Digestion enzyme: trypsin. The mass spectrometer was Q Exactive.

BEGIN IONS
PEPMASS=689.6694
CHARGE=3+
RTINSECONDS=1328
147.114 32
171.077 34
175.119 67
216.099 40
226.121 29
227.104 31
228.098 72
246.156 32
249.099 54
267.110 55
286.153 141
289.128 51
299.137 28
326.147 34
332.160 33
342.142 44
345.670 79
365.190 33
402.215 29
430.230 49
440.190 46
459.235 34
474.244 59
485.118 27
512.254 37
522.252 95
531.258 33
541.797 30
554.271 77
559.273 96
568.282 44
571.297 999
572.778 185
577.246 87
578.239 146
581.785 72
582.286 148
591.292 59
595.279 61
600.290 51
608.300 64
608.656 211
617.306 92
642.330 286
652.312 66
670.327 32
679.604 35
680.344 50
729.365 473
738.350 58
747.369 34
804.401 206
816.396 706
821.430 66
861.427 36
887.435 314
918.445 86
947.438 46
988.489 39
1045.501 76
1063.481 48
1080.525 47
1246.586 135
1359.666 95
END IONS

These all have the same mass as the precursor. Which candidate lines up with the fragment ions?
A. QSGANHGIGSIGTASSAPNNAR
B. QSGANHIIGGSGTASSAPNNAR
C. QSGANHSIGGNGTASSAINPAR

QSGANHIIGGSGTASSAPNNAR, labeled B. Totals of matched b and y ions: 13 for A, 18 for B and 4 for C.

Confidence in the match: near certain
What each peak is:
| m/z | ion |
|---|---|
| 571.30 | y5 |
| 816.40 | y8 |
| 729.37 | y7 |
| 887.44 | y9 |
| 642.33 | y6 |
| 804.40 | b8-NH3 |
| 582.29 | b13-NH3++ |
| 578.24 | b6-NH3 |
| 286.15 | y5++ |
| 1246.59 | y14 |
| 1359.67 | y15 |
| 617.31 | b14-H2O++ |
| 577.25 | b6-H2O |
| 918.45 | b10-NH3 |
| 345.67 | b7-H2O++ |
| 554.27 | y5-NH3 |
| 1045.50 | y11 |
| 581.79 | b13-H2O++ |
| 175.12 | y1 |
| 821.43 | b8 |
| 595.28 | y13++ |
| 474.24 | y4 |
| 289.13 | b6-H2O++ |
| 680.34 | y15++ |
| 440.19 | b5-H2O |
| 216.10 | b2 |
| 988.49 | y10 |
| 861.43 | b9-NH3 |
| 459.24 | b10-H2O++ |
| 326.15 | b4-H2O |
| 531.26 | b12-H2O++ |
| 365.19 | y7++ |
| 246.16 | y2 |
| 402.22 | b8-H2O++ |